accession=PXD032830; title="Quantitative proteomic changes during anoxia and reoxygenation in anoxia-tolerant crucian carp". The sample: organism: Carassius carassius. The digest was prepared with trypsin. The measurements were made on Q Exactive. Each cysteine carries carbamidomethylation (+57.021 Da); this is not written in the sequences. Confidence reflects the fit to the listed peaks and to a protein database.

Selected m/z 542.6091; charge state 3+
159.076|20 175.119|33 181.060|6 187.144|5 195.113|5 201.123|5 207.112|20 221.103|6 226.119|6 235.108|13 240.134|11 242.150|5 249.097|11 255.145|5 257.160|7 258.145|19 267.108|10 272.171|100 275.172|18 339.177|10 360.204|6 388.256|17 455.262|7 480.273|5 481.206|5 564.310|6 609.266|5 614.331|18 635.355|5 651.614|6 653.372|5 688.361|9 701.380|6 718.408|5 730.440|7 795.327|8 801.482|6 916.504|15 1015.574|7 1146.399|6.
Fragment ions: {"y2": 275.172, "y3": 388.256, "y6": 730.440, "y7": 801.482, "y8": 916.504, "y9": 1015.574, "b2": 159.076, "y2-H2O": 257.160, "y2-NH3": 258.145, "DEHV internal": 481.206}
Assignment: TGADEHVDAVDKLQK (prob. 99%)
Elemental formula: C68H112N20O26
Precursor mass error: -0.1 ppm
Explained intensity: 26%
Cleavages seen: 7 of 14
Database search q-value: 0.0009
Observed mass: 1624.805 Da